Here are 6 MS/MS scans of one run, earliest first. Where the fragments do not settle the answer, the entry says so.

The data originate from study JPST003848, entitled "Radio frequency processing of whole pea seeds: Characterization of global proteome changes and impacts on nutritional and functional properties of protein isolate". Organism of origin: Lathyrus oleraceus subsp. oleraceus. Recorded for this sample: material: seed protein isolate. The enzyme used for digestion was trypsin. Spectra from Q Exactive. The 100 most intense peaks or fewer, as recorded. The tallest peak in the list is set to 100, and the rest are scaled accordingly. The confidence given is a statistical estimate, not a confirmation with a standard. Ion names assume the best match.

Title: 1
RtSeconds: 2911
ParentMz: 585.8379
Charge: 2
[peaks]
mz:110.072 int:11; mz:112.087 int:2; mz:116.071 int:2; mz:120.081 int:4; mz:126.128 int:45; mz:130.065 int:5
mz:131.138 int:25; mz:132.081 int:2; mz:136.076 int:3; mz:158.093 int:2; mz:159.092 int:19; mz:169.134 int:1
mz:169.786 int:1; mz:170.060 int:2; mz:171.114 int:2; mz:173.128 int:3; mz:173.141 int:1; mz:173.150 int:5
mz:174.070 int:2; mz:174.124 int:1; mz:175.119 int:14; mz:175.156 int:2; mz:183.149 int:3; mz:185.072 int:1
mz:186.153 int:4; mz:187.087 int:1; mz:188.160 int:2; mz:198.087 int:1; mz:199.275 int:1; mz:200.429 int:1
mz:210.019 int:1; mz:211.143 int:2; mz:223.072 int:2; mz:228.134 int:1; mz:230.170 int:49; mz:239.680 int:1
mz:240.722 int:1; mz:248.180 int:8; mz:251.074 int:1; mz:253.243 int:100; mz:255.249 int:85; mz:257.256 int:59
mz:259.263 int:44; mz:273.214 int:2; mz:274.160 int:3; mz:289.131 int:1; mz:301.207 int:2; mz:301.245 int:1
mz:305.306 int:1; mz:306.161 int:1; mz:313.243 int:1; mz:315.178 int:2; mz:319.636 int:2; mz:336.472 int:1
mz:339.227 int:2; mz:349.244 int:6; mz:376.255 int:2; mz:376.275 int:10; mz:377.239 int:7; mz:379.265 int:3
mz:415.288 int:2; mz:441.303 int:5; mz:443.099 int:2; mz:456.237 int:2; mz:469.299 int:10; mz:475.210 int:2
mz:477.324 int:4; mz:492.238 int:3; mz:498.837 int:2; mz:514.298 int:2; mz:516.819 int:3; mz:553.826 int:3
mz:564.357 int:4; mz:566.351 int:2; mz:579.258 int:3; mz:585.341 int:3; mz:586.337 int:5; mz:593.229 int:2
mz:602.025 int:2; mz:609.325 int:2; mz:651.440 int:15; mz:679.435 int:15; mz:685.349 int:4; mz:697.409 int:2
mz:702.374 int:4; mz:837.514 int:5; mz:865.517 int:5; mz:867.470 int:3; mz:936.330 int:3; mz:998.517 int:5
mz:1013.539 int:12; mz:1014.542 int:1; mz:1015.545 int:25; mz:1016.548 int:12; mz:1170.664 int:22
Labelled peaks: no assignments
Match: none found

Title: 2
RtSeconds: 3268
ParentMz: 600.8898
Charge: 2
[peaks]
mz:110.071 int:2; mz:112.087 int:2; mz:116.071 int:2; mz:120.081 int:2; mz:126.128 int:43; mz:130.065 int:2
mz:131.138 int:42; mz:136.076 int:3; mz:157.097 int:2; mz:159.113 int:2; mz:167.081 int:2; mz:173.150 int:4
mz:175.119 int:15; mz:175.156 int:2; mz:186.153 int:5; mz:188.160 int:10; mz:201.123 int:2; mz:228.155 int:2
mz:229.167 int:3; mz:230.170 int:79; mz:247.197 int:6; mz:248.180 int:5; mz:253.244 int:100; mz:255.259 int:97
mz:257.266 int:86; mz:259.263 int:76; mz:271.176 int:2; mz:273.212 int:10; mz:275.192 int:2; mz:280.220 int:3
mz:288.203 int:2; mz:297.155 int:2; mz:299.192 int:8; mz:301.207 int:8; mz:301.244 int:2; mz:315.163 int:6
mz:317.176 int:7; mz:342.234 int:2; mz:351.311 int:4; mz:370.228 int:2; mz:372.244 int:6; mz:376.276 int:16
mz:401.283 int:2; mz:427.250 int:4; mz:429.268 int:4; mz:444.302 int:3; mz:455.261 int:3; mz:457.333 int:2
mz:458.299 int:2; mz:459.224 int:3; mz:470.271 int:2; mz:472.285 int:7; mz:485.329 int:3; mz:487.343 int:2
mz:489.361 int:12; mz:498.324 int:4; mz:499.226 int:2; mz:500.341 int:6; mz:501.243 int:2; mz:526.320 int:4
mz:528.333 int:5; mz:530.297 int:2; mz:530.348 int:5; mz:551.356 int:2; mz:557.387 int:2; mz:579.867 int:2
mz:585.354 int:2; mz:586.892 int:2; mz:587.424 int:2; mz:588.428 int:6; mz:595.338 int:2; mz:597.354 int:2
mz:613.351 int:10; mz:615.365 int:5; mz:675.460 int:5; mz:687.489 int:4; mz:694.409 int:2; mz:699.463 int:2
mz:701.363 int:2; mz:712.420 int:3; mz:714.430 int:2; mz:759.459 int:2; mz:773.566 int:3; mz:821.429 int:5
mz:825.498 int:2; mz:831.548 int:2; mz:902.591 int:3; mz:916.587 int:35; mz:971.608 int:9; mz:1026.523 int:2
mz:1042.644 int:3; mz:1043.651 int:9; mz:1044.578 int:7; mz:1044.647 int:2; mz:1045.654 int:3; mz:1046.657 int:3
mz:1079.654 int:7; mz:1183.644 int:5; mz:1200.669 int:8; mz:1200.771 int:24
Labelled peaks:
376.276,y1 +K(tmt)
489.361,y2 +L
528.333,b3 +(tmt)-QLG
615.365,b4 +S
712.420,b5 +P
825.498,b6 +L
597.354,b4-H2O
694.409,b5-H2O
500.341,a3
1200.771,precursor
230.170,whole tag
126.128,tag reporter
131.138,tag reporter
Match: (tmt)-QLGSPLK(tmt) [30%]

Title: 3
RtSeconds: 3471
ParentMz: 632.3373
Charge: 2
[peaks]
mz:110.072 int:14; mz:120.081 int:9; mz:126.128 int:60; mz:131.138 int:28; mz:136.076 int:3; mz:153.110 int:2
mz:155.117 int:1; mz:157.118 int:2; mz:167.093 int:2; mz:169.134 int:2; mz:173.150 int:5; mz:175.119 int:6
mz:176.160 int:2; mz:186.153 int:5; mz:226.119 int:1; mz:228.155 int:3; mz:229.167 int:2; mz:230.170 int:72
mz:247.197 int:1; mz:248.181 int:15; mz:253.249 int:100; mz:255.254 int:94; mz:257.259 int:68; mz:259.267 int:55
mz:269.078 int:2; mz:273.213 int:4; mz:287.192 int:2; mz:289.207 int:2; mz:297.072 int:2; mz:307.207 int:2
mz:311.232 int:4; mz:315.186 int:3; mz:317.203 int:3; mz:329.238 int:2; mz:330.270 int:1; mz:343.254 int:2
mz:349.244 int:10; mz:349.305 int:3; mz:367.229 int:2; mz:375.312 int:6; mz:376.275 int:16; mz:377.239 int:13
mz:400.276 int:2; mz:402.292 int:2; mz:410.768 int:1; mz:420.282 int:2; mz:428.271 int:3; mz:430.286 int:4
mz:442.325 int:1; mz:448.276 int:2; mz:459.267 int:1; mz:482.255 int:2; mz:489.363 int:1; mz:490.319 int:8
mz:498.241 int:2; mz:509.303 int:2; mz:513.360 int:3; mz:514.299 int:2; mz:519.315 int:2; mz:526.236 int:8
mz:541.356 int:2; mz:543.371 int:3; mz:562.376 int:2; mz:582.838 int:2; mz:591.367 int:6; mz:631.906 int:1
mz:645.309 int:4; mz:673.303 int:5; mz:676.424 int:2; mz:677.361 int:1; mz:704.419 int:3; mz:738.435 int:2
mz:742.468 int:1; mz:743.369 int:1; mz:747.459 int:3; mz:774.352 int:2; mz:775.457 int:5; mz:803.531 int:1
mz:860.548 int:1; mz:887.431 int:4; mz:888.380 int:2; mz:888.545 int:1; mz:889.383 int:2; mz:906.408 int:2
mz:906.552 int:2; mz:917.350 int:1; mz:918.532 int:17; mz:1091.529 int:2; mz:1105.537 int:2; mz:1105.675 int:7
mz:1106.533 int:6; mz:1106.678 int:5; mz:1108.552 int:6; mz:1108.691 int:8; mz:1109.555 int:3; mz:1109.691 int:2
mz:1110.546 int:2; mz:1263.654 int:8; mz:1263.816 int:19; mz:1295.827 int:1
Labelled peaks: no assignments
Match: not identified

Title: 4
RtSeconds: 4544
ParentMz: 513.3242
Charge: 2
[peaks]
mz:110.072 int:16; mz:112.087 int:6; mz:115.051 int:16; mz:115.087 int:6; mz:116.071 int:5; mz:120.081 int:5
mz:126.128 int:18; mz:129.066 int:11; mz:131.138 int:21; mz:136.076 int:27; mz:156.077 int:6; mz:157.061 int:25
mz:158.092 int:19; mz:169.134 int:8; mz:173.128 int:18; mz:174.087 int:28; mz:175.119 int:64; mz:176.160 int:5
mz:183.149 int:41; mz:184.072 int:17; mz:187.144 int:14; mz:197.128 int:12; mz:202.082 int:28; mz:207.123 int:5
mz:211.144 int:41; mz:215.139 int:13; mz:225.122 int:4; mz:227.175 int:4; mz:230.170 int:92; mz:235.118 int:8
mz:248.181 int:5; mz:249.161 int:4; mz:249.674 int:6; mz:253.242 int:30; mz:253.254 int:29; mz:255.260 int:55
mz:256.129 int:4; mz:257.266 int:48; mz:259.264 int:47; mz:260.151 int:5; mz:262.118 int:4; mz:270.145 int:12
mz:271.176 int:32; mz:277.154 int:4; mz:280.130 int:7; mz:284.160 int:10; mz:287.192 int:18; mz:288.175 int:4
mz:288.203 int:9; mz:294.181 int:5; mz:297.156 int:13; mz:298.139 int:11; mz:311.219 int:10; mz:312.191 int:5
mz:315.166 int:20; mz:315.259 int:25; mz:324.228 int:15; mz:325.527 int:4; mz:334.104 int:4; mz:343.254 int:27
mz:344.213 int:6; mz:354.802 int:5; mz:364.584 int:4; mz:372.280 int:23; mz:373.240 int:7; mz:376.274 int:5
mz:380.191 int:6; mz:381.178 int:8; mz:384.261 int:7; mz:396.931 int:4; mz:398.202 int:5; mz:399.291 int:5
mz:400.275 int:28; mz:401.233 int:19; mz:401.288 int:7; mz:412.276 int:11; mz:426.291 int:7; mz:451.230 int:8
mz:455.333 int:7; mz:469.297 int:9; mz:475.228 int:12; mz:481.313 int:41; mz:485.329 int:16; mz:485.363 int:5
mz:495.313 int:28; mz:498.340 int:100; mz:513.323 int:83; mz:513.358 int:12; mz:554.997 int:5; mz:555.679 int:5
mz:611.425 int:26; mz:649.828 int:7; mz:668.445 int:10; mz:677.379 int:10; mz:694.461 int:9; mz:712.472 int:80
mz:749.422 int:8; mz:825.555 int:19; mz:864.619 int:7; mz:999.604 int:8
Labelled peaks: no assignments
Match: no confident match

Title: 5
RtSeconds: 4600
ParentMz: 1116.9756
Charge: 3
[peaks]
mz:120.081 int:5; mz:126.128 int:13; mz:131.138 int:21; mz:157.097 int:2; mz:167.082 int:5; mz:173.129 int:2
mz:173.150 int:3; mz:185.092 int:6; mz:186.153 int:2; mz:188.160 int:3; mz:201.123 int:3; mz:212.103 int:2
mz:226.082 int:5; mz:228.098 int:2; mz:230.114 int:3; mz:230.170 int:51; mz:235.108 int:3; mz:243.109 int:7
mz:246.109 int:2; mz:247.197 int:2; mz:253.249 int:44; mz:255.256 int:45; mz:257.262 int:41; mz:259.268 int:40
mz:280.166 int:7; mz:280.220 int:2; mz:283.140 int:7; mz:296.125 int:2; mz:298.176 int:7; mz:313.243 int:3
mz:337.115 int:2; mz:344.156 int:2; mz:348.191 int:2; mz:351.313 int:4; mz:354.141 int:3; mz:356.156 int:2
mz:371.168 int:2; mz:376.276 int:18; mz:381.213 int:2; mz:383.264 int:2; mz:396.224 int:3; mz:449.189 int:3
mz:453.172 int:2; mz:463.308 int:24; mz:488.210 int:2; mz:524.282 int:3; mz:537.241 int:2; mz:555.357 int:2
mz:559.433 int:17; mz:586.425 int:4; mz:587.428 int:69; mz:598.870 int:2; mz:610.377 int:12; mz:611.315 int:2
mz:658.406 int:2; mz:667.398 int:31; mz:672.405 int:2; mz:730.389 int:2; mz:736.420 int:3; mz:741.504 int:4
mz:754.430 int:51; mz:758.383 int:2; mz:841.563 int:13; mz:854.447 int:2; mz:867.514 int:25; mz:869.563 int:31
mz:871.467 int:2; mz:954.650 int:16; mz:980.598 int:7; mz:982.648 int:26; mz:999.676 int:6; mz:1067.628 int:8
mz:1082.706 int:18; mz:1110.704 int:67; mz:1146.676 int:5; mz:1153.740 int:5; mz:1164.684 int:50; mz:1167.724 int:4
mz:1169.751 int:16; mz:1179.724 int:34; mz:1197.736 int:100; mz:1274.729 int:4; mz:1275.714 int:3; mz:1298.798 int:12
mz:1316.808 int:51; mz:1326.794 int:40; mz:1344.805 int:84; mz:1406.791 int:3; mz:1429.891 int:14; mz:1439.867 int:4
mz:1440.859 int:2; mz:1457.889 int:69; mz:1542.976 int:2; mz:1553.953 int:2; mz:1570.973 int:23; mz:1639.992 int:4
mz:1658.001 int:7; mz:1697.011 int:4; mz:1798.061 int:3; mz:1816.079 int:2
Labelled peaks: no assignments
Match: no peptide assigned

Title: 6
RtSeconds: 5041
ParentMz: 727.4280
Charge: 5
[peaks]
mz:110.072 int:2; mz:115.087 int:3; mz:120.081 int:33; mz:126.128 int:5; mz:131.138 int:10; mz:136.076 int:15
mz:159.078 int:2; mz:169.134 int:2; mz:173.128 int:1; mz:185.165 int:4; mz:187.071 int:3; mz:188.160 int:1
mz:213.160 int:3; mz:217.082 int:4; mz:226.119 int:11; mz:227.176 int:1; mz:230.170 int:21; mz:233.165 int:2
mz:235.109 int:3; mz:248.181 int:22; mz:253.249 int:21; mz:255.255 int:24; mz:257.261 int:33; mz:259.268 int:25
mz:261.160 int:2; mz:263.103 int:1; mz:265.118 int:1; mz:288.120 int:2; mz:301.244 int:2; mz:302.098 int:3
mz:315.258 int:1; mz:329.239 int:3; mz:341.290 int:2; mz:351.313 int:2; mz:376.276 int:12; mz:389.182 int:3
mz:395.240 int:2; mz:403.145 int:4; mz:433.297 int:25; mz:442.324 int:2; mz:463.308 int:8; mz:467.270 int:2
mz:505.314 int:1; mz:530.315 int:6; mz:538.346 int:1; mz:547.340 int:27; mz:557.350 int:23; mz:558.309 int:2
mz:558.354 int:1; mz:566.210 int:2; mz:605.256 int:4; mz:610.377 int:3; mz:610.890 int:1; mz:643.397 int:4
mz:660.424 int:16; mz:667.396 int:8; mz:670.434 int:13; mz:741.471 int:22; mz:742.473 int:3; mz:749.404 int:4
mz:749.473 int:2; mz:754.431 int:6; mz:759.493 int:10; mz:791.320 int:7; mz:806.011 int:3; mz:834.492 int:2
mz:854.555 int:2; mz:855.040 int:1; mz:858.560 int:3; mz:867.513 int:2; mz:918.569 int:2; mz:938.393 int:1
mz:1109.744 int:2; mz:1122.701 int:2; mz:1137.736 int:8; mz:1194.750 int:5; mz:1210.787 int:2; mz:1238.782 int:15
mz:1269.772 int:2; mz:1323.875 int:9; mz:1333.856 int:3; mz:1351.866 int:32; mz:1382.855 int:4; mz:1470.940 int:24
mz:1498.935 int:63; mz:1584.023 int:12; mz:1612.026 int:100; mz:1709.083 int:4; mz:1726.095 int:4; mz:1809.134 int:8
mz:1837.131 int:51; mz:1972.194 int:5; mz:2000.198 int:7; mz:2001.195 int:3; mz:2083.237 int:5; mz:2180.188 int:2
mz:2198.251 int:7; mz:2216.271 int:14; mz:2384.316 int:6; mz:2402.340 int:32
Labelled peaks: no assignments
Match: unknown